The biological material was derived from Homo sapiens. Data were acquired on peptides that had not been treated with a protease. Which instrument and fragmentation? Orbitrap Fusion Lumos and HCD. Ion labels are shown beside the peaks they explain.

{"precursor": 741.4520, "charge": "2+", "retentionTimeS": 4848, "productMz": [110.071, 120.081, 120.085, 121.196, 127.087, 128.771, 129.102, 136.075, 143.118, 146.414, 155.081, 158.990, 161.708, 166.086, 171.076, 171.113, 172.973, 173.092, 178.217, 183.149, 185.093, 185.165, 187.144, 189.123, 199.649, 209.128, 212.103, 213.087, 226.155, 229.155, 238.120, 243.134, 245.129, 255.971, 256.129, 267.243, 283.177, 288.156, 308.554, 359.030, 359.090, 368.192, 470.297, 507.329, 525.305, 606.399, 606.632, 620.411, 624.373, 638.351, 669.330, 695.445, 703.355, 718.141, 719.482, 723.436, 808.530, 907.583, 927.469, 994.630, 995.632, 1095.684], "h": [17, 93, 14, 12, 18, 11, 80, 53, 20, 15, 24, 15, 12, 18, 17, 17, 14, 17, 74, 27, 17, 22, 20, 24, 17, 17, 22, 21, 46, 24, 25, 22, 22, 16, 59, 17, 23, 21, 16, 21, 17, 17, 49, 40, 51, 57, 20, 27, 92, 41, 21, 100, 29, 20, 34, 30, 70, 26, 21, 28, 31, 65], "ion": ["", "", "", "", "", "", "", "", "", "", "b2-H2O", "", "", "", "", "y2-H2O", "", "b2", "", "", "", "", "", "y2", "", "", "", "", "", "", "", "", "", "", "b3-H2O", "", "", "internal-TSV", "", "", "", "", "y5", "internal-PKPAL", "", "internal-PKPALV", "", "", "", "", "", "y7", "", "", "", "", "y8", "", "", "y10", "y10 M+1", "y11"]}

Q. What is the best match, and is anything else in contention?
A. ATTITSVLPKPALVA
Conf.: near certain, 99%

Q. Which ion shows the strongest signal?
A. You are looking at y7 at m/z 695.445, which corresponds to the last 7 residues (PKPALVA), charge 1+.

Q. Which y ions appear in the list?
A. y2, y5, y7, y8, y10 and y11.

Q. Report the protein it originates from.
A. Carbamoyl-phosphate synthase [ammonia], mitochondrial (CPS1, P31327), residues 403 to 417.

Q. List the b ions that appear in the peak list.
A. b2.